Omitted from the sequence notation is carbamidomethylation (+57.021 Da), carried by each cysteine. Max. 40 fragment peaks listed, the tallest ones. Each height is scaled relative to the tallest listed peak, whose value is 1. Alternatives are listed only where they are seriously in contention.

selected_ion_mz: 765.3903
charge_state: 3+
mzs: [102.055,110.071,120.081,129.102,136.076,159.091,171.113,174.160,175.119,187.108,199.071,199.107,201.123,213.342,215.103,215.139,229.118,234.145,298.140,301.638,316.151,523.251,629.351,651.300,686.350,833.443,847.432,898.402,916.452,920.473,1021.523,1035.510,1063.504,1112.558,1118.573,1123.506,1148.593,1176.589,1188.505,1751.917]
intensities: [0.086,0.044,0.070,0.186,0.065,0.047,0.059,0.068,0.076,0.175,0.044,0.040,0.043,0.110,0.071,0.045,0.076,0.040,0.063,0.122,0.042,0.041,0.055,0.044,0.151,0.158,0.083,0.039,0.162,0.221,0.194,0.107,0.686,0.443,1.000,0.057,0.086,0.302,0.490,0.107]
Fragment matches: [(175.119, "y1"), (629.351, "y5"), (833.443, "y7"), (920.473, "y8"), (1021.523, "y9"), (1118.573, "y10"), (847.432, "b7"), (1063.504, "b9"), (1176.589, "b10"), (916.452, "b8-H2O"), (523.251, "b9-H2O 2+"), (1035.510, "a9"), (1148.593, "a10"), (171.113, "PT-CO internal"), (199.107, "PT internal"), (102.055, "immonium E"), (110.071, "immonium H"), (120.081, "immonium F"), (136.076, "immonium Y")]
Proposed peptide: LRPTYSESELPTSGFGHFIR
Chance of being right: 0.90
Explained intensity: 59%; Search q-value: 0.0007; Source protein: Extracellular matrix protein 1 (XELAEV_18042732mg, A0A974H6E2); Species: Xenopus laevis; Precursor neutral mass: 2293.149 Da; Order not fixed by the main ion series: L1-E7, S8-E9, G14-F15, G16-I19

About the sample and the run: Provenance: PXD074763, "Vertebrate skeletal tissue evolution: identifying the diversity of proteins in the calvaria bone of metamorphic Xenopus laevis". The sample was obtained from Xenopus laevis. Recorded for this sample: material: calvaria bone (frontoparietal); time: stage NF60 (metamorphic tadpole). The sample was digested using trypsin. MS instrument: Q Exactive HF-X. The peak lists were processed by MaxQuant, which moves fragments of known charge to their 1+ m/z.